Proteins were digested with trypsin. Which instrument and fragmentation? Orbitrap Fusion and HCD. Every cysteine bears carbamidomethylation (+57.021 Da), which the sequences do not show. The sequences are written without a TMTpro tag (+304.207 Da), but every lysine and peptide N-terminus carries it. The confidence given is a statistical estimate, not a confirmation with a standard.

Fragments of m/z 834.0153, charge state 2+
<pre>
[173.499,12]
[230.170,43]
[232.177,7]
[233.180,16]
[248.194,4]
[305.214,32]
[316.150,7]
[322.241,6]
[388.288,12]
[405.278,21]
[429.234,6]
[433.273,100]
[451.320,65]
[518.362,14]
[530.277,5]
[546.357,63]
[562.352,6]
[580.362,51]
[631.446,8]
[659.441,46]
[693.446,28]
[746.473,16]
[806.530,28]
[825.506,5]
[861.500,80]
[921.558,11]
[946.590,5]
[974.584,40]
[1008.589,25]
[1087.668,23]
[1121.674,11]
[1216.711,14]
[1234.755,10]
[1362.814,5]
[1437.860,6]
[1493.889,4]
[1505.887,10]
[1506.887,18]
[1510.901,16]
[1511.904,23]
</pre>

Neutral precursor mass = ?
Using (m/z − 1.00728) × 2, the mass is 1666.016 Da.

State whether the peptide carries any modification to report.
Nope.

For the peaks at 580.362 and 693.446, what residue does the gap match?
Delta = 113.084; match: leucine or isoleucine (L/I) (residue mass 113.084).

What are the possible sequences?
1. QLLSDLIEK [99%]

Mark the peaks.
451.32 y1 | 580.36 y2 | 693.45 y3 | 806.53 y4 | 921.56 y5 | 1008.59 y6 | 1121.67 y7 | 1234.76 y8 | 433.27 b1 | 546.36 b2 | 659.44 b3 | 746.47 b4 | 861.50 b5 | 974.58 b6 | 1087.67 b7 | 1216.71 b8 | 562.35 y2-H2O | 405.28 a1 | 518.36 a2 | 631.45 a3 | 946.59 a6 | 825.51 parent-NH3²⁺ | 316.15 int. LSD | 429.23 int. LLSD | 305.21 whole tag

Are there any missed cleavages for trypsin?
No site was missed.

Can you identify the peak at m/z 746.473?
At m/z 746.473: b4, corresponding to the first 4 residues (QLLS), charge 1+.

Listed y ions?
y1, y2, y3, y4, y5, y6, y7 and y8.